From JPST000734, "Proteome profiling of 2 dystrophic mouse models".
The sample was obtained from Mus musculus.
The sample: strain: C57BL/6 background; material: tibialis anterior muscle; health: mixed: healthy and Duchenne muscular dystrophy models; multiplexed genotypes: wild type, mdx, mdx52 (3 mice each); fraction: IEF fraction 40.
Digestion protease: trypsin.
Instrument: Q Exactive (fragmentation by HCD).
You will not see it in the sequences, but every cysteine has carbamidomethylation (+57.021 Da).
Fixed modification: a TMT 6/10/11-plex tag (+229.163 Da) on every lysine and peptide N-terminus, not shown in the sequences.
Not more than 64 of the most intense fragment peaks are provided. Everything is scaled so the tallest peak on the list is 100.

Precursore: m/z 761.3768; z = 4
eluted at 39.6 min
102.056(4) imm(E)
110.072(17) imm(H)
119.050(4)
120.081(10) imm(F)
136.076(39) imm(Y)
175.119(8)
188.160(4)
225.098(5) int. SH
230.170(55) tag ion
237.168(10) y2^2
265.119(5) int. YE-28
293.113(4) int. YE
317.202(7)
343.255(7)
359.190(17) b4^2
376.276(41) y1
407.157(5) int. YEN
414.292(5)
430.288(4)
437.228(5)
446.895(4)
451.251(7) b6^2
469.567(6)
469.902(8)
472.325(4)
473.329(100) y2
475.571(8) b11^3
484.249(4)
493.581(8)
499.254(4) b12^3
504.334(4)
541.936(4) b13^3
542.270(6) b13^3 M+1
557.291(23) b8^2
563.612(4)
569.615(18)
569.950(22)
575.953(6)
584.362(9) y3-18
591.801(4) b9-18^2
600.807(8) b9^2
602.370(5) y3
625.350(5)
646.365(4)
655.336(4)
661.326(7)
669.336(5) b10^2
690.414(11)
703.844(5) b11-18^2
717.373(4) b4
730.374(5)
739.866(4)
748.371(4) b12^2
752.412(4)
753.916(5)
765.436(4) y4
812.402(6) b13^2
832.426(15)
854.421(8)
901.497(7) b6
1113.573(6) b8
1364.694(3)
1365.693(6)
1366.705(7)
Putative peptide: TRDDALPDSHSAQTFYENYEPK
Match confidence: firm, 99%
Other candidates: none
PTMs: only the fixed ones
Calculated mass: 3041.4772 Da
Precursor mass error: +0.3 ppm
Matched intensity: 66%
Bonds covered: 12 of 21
From protein: Phosphorylase b kinase gamma catalytic chain, skeletal muscle/heart isoform (Phkg1, P07934)
Species: Mus musculus
Neutral mass: 3041.478 Da